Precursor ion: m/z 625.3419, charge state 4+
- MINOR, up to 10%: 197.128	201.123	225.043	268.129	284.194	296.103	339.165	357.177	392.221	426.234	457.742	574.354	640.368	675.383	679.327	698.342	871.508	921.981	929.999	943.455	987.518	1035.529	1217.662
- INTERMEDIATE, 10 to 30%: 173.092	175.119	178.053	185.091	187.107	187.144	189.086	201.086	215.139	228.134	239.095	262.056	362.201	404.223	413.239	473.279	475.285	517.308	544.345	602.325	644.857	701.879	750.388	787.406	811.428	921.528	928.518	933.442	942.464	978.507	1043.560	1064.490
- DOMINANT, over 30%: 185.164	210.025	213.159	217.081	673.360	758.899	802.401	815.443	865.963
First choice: LVAELNQTLNNAEEEKKVLSQK (prob. 99%)
PTMs: none
Chemical formula: C107H184N30O38
Ion assignments:
y3-NH3(2+)	173.092
a2	185.164
internal TL-CO	187.144
internal TL-H2O	197.128
internal AE	201.086
internal LS	201.123
b2	213.159
internal TL	215.139
internal LN	228.134
b3	284.194
internal ELN-H2O	339.165
internal ELN	357.177
y3	362.201
b4	413.239
y4	475.285
y5	574.354
b6	640.368
y11(2+)	644.857
y12(2+)	701.879
y13-NH3(2+)	750.388
y13(2+)	758.899
y14(2+)	815.443
y15(2+)	865.963
y16(2+)	929.999
y17-NH3(2+)	978.507
y18(2+)	1043.560
y10	1217.662

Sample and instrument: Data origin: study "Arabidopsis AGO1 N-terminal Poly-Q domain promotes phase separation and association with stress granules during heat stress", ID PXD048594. The material is from Arabidopsis thaliana. Protein digestion was performed with trypsin. MS instrument: Q Exactive Plus.